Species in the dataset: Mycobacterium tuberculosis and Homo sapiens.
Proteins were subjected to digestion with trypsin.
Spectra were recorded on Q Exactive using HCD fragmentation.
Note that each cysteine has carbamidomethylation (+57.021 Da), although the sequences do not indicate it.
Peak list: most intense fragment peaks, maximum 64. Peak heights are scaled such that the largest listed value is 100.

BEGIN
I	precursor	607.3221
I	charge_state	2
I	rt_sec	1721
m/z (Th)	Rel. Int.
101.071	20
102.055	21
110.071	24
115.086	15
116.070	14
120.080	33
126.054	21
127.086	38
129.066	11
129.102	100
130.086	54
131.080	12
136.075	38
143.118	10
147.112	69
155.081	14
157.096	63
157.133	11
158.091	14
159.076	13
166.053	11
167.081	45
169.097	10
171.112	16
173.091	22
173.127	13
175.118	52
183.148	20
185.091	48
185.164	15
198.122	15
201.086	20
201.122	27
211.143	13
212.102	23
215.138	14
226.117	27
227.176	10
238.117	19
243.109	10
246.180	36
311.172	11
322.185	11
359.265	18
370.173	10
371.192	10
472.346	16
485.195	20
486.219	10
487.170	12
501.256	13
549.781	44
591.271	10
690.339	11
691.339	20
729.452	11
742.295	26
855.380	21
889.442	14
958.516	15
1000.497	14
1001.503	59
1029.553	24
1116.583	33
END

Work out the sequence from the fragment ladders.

Precursor m/z = 607.3221, charge = 2+, neutral mass = 1212.630 Da.

y fragments, read from the C-terminus, starting with one water and one proton (19.018):
y1 147.112: +128.094 = K
y2 246.180: +99.068 = V
y3 359.265: +113.085 = L/I
y4 472.346: +113.081 = L/I
y6 729.452: +257.106 = a gap that could be A + W, or E + Q
y8 958.516: +229.064 = a gap that could be D + N
y9 1029.553: +71.037 = A
y10 1116.583: +87.030 = S
From the final y ion to the full peptide (MH+): 97.05 = P

We read the b series from the N-terminus, starting from a proton (1.007):
b2 185.091: +184.084 = a gap that could be P + S
b4 370.173: +185.082 = a gap that could be A + N, or G + Q
b5 485.195: +115.022 = D
b7 742.295: +257.100 = a gap that could be A + W, or C(+57.02) + P, or E + Q
b8 855.380: +113.085 = L/I
Difference between MH+ less water and the last b ion: 340.25 = a gap of unknown composition

Between the cleavages of b 370.173 and y 958.516, by the precursor mass: 114.04 = N

The steps fix PSAND<257.100>LLVK, where a mass stands for residues that they leave open. Leu and Ile weigh the same, so both are written L.

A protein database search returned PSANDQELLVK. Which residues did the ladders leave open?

QE accounts for the 257.100 gap (calc. 257.101).
The whole peptide comes to 1212.635 Da, against 1212.630 measured.

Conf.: 0.99
Assignments: y1-H2O at 129.102; y1 at 147.112; a2 at 157.096; y1-NH3 at 130.086; b2 at 185.091; b2-H2O at 167.081; y2 at 246.180; y10 at 1116.583; b7 at 742.295; y9 at 1029.553; imm(E) at 102.055; b8 at 855.380; b5 at 485.195; imm(Q) at 101.071; b3-H2O at 238.117; y3 at 359.265; y4 at 472.346; y8 at 958.516; y6 at 729.452; internal QEL at 371.192; b4 at 370.173; internal DQEL at 486.219